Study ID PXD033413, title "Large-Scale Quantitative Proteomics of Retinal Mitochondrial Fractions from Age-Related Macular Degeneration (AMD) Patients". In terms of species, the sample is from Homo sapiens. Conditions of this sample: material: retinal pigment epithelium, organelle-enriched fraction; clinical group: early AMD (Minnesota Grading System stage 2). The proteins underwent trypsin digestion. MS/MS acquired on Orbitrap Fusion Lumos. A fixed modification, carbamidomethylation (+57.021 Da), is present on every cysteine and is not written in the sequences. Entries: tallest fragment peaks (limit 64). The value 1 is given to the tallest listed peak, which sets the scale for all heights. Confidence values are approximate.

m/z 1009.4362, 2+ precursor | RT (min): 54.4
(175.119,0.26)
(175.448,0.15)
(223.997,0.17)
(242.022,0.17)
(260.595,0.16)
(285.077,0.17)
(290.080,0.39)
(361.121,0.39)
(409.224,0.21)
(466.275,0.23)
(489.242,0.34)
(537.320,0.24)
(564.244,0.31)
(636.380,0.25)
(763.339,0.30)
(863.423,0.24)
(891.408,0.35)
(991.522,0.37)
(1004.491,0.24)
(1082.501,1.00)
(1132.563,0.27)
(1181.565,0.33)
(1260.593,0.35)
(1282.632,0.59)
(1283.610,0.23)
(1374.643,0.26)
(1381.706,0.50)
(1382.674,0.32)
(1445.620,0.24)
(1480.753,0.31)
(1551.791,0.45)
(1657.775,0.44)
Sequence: CEAPDANQQLQQAMEER [99%]
Modifications: only the fixed ones
Calculated monoisotopic mass: 2016.8629 Da
Intensity explained: 35%
From protein: Golgin subfamily A member 2 (GOLGA2, Q08379)
Location: 356-372
Taxon: Homo sapiens
Annotated peaks:
  175.119 y(1)
  290.080 b(2)
  361.121 b(3)
  564.244 y(4)
  763.339 y(6)
  891.408 y(7)
  1004.491 y(8)
  1132.563 y(9)
  1260.593 y(10)
  1374.643 y(11)
  1657.775 y(14)